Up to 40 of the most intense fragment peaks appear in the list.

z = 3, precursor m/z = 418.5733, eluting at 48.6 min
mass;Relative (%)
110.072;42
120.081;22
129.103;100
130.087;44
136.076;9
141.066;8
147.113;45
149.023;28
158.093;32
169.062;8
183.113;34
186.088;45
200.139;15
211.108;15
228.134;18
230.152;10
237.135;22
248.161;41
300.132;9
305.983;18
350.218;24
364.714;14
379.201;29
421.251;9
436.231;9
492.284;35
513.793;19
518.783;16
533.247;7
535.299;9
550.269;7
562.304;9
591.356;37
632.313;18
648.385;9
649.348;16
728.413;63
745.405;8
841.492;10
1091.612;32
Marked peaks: 147.113: y1 | 248.161: y2 | 379.201: y3 | 492.284: y4 | 591.356: y5 | 728.413: y6 | 364.714: y6^2 | 841.492: y7 | 421.251: y7^2 | 513.793: y9^2 | 228.134: b2 | 129.103: y1-H2O | 130.087: y1-NH3 | 230.152: y2-H2O | 562.304: y10-NH3^2 | 211.108: b2-NH3 | 745.405: b7-NH3 | 200.139: a2 | 158.093: int NA-CO | 186.088: int NA | 237.135: int HV | 300.132: int NAN | 350.218: int IHV | 436.231: int ANIH | 110.072: imm H
Plausible peptides:
- LNANIHVIMTK 0.99
Monoisotopic mass: 1252.6962 Da
Matched intensity: 75%
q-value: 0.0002
Protein: Coenzyme A biosynthesis bifunctional protein CoaBC (coaBC, Q182S7)
Position in protein: 30-40
Organism: Clostridioides difficile
Measured neutral mass: 1252.698 Da

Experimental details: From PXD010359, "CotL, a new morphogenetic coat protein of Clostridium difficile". Source organism: Clostridioides difficile 630. Recorded for this sample: strain: 630; material: spores; extract: total spore proteins, urea 8 M. Enzymatic digestion was performed using trypsin. The fragmentation method was HCD, and the measurements were made on Q Exactive HF.